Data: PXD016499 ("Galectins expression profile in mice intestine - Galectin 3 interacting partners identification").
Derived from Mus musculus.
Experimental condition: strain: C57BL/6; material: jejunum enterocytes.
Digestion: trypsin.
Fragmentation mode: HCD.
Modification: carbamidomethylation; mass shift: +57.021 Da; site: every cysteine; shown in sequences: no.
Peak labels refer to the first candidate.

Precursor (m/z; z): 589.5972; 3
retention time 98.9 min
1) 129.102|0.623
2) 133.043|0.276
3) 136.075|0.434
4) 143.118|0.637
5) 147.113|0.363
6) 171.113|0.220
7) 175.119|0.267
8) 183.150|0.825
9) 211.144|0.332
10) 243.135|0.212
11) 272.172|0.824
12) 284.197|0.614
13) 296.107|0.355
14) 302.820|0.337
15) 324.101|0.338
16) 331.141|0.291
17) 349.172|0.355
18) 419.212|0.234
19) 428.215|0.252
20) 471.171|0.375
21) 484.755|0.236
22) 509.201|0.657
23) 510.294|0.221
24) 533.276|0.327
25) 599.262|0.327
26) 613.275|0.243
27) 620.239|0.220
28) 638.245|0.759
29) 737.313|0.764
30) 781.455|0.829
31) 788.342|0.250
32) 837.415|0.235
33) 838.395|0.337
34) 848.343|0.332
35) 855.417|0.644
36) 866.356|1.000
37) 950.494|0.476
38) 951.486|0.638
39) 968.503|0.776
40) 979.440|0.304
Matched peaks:
147.113	y1
349.172	y3
509.201	y4
638.245	y5
737.313	y6
866.356	y7
979.440	y8
171.113	b2
331.141	b3
788.342	b6
129.102	y1-H2O
620.239	y5-H2O
848.343	y7-H2O
143.118	a2
471.171	int. CYF
133.043	imm(C(cam))
136.075	imm(Y)
Putative peptide: GICYFFIEVECSDK (firm, 99%)
Formula: C79H115N17O25S2 | Calculated monoisotopic mass: 1765.7691 Da | Share of listed intensity explained: 44% | Precursor neutral mass: 1765.770 Da | Residues whose order the peaks leave open: G1-I2, Y4-F6, S12-D13